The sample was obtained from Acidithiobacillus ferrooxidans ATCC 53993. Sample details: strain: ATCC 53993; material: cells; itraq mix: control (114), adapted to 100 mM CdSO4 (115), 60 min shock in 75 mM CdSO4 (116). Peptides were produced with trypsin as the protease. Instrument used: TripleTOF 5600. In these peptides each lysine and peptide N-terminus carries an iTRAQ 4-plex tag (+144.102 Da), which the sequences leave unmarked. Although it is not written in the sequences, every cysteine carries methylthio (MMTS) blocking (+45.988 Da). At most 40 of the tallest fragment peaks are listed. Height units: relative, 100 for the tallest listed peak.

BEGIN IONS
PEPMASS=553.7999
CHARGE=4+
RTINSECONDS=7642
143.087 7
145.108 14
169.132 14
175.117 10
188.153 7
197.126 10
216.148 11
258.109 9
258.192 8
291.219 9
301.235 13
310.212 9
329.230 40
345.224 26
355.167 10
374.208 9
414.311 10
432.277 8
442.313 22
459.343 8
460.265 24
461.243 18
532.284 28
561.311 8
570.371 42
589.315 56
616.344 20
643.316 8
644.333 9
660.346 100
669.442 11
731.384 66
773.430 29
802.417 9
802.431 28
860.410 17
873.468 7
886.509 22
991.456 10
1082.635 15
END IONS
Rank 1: AIMEAAAAADAPVILQASAGAR (confidence 0.99)
Modified residues: only the fixed ones
Theoretical neutral mass: 2211.1803 Da
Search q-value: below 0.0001
Precursor neutral mass: 2211.170 Da
Assigned peaks:
y1+: 175.117
y4+: 374.208
y5+: 461.243
y6+: 532.284
y8+: 773.430
y9+: 886.509
y11+: 1082.635
b1+: 216.148
b2+: 329.230
b3+: 460.265
b4+: 589.315
b5+: 660.346
b6+: 731.384
b7+: 802.431
b8+: 873.468
y7-NH3+: 643.316
a1+: 188.153
a2+: 301.235
a3+: 432.277
int(PV-CO): 169.132
int(PV): 197.126
int(AAD): 258.109
int(PVI): 310.212
tag ion: 145.108